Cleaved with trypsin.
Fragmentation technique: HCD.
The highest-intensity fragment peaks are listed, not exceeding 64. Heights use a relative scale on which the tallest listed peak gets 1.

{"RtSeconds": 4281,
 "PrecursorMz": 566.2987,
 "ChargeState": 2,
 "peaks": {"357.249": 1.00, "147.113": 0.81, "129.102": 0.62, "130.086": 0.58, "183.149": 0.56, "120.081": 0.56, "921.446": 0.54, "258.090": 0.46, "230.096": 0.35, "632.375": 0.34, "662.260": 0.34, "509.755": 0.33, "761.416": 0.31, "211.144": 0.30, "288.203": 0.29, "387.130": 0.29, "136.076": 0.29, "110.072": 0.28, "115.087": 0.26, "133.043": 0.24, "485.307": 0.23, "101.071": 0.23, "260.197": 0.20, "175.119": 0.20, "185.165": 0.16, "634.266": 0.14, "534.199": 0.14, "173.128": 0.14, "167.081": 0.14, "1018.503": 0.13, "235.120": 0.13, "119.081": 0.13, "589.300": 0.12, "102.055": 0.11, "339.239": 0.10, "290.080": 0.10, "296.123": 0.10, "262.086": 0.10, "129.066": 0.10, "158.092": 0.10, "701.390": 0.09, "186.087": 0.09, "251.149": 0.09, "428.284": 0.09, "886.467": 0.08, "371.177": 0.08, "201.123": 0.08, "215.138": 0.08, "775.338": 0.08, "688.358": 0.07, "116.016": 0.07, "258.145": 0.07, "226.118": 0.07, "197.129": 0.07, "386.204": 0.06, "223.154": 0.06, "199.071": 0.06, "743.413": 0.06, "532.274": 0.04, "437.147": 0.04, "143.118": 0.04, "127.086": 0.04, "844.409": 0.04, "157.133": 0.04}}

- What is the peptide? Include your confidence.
  LPC[Carbamidomethyl]EFGAPLK
Estimated probability: 0.99

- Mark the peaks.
  GA-CO internal at 101.071 | imm E at 102.055 | imm F at 120.081 | GA internal at 129.066 | y1-H2O at 129.102 | y1-NH3 at 130.086 | imm C(cam) at 133.043 | y1 at 147.113 | a2 at 183.149 | b2 at 211.144 | GAP internal at 226.118 | PC[Carbamidomethyl]-CO internal at 230.096 | PC[Carbamidomethyl] internal at 258.090 | y2 at 260.197 | C[Carbamidomethyl]E-CO internal at 262.086 | C[Carbamidomethyl]E internal at 290.080 | y3-H2O at 339.239 | y3 at 357.249 | b3 at 371.177 | PC[Carbamidomethyl]E internal at 387.130 | y4 at 428.284 | C[Carbamidomethyl]EF internal at 437.147 | y5 at 485.307 | y9(2+) at 509.755 | PC[Carbamidomethyl]EF internal at 534.199 | y6 at 632.375 | PC[Carbamidomethyl]EFGA internal at 662.260 | y7-H2O at 743.413 | y7 at 761.416 | b7 at 775.338 | y8 at 921.446 | y9 at 1018.503

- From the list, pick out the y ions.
  y1, y2, y3, y4, y5, y6, y7, y8 and y9.

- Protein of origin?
  Ras and Rab interactor 2 (RIN2, Q8WYP3), residues 136 to 145.

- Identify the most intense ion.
  Ion y3 is the peak at m/z 357.249: the last 3 residues (PLK), charge 1+.

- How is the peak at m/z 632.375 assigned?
  It is y6 at m/z 632.375: the last 6 residues (FGAPLK), charge 1+.